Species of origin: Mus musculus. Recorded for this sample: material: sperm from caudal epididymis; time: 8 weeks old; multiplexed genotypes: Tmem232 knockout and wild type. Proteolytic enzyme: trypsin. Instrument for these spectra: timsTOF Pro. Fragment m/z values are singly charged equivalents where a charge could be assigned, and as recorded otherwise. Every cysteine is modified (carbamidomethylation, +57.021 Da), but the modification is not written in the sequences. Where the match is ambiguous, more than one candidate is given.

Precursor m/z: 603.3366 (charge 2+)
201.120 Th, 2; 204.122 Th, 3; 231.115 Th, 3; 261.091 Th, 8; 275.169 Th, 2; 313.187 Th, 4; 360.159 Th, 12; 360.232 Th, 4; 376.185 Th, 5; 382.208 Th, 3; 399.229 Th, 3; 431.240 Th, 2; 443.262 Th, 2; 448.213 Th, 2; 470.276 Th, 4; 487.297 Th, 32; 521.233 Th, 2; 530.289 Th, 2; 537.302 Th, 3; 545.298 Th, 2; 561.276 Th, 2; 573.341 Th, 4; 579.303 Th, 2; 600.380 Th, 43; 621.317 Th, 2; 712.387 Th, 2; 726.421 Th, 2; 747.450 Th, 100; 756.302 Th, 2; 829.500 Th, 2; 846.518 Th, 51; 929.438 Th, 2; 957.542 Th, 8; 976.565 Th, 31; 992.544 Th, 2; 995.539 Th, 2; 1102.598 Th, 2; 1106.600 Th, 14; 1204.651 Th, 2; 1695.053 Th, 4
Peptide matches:
1. VMEVFLAQLR [firm, 99%]
PTMs: none; Chemical formula: C55H92N14O14S; Theoretical neutral mass: 1204.6638 Da; Error: -4.3 ppm; Share of listed intensity explained: 76%; Protein: GPI-anchor transamidase component PIGS (Pigs, Q6PD26); Location: 385-394; Organism: Mus musculus; Order not shown by the fragments: A7-R10
Interpreted peaks: b2 at 231.115, int. ME at 261.091, int. LAQ at 313.187, b3 at 360.159, int. EVF at 376.185, y4-NH3 at 470.276, y4 at 487.297, y5 at 600.380, y6 at 747.450, y7 at 846.518, y8-H2O at 957.542, y9 at 1106.600